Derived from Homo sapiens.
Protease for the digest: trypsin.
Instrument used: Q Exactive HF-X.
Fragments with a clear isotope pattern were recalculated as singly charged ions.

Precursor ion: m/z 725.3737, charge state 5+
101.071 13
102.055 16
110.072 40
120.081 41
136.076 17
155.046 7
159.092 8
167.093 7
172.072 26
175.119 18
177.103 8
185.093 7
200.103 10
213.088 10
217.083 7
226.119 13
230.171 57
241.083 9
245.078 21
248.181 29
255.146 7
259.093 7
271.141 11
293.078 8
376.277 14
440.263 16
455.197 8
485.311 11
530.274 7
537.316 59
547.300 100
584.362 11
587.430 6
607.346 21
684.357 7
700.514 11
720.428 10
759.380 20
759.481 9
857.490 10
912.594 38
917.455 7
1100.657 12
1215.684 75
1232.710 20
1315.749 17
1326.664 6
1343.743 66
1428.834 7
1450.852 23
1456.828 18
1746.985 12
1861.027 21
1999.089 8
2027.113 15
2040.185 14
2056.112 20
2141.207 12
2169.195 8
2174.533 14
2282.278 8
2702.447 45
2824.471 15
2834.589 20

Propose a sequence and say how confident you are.
(+229.16)-K(+229.16)LPDGMDQLPEK(+229.16)WYC(+57.02)SNNPDPQFR, probability 99%

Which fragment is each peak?
101.071 = immonium Q, 102.055 = immonium E, 120.081 = immonium F, 136.076 = immonium Y, 159.092 = immonium W, 175.119 = y1, 230.171 = cleaved tag, 485.311 = b5(2+), 530.274 = y4-NH3, 547.300 = y4, 584.362 = int(PEK(+229.16)), 587.430 = b1, 700.514 = b2, 759.380 = y6, 912.594 = b4, 1100.657 = b6, 1215.684 = b7, 1315.749 = a8, 1343.743 = b8, 1428.834 = a9, 1456.828 = b9, 2040.185 = b12

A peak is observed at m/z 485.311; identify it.
That peak, m/z 485.311, is b5(2+): the first 5 residues (KLPDG), charge 2+.